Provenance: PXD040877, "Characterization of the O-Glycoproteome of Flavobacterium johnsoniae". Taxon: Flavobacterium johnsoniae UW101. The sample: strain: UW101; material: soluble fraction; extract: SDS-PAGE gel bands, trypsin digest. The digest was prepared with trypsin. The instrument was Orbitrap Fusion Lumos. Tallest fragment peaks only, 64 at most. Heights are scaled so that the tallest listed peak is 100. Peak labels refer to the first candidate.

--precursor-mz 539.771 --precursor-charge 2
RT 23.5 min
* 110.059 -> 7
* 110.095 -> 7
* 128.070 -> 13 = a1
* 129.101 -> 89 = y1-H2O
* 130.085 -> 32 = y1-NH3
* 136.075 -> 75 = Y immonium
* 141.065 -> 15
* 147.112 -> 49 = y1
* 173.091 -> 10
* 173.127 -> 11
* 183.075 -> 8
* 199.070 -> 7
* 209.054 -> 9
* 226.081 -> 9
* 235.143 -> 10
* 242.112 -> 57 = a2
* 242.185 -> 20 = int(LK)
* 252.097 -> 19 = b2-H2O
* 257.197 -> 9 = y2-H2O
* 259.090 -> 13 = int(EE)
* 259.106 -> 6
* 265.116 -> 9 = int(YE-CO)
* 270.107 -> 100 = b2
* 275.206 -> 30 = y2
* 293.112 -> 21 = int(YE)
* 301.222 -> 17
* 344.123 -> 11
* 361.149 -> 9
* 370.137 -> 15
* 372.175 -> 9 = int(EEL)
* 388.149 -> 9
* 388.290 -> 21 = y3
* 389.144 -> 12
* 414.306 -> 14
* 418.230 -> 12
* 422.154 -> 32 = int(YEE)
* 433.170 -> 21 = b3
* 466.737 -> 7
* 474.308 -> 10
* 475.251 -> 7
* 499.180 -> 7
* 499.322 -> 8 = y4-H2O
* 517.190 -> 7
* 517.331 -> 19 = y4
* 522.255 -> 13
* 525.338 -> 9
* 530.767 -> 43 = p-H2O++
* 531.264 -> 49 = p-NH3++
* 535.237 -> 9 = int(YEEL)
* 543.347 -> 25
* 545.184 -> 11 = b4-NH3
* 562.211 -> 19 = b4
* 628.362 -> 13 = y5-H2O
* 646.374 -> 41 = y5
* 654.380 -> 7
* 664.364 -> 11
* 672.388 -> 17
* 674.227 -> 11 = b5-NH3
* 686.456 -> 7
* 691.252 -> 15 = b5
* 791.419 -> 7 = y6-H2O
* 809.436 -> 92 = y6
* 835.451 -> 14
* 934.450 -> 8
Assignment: [Delta:H(2)C(2)]-ENYEELKK [85%]
Modifications: an acetaldehyde adduct on the N-terminus; Share of listed intensity explained: 73%; Cleavages seen: 6 of 7; Measured neutral mass: 1077.527 Da; Residues whose order the peaks leave open: E1-N2